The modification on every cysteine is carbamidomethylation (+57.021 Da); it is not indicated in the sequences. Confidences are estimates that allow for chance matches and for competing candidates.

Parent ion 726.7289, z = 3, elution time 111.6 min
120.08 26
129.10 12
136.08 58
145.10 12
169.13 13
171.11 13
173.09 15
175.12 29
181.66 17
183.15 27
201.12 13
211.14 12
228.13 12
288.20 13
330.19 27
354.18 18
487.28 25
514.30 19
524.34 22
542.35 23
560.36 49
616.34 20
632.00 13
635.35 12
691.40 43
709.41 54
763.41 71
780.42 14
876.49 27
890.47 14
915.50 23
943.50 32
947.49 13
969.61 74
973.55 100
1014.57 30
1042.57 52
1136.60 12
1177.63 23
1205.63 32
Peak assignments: 175.12 = y1 +R, 288.20 = y2 +L, 616.34 = y5 +EQA, 763.41 = y6 +F, 876.49 = y7 +I, 973.55 = y8 +P, 1136.60 = y9 +Y, 228.13 = b2 +IN, 709.41 = b6, 943.50 = b8 +AY, 1042.57 = b9 +V, 1205.63 = b10 +Y, 1014.57 = a9, 1177.63 = a10, 183.15 = internal PI-CO, 211.14 = internal PI, 120.08 = imm F, 136.08 = imm Y
Best match: INLDRPAYVYPIFEQALR - 99%
Monoisotopic mass: 2177.1633 Da
Intensity explained: 57%
Cleavages seen: 10 of 17
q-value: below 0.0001
Residues the ladder does not order: I1-N2, L3-P6, A7-Y8, E14-A16

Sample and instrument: Taxonomy: Mycobacterium tuberculosis H37Rv. Enzyme: trypsin. Source instrument: Orbitrap Eclipse.